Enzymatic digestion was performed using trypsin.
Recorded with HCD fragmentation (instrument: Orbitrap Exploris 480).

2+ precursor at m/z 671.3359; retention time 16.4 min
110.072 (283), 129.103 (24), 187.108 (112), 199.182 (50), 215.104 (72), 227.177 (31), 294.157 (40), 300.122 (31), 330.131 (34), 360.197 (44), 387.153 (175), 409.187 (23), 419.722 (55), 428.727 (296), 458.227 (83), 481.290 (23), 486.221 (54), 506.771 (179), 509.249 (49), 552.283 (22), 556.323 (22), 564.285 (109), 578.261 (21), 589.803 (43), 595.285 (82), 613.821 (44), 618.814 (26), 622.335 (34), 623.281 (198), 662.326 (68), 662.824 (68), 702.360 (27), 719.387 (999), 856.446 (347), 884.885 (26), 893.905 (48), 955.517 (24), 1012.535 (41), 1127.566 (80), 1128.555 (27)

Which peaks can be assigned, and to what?
509.249 y4; 622.335 y5; 719.387 y6; 360.197 y6++; 856.446 y7; 428.727 y7++; 955.517 y8; 1012.535 y9; 506.771 y9++; 1127.566 y10; 564.285 y10++; 613.821 y11++; 215.104 b2; 330.131 b3; 387.153 b4; 486.221 b5; 623.281 b6; 552.283 b10++; 702.360 y6-NH3; 187.108 a2; 458.227 a5; 595.285 a6; 662.326 precursor-H2O++; 662.824 precursor-NH3++; 294.157 int. GVH; 409.187 int. DGVH; 481.290 int. PINR; 110.072 imm H

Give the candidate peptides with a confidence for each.
DVDGVHPINRGY
Match confidence: very strong
Alternative assignments: n/a

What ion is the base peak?
The peak at m/z 719.387 is assigned to y6, which represents the last 6 residues (PINRGY), charge 1+.

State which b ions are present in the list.
b2, b3, b4, b5, b6 and b10.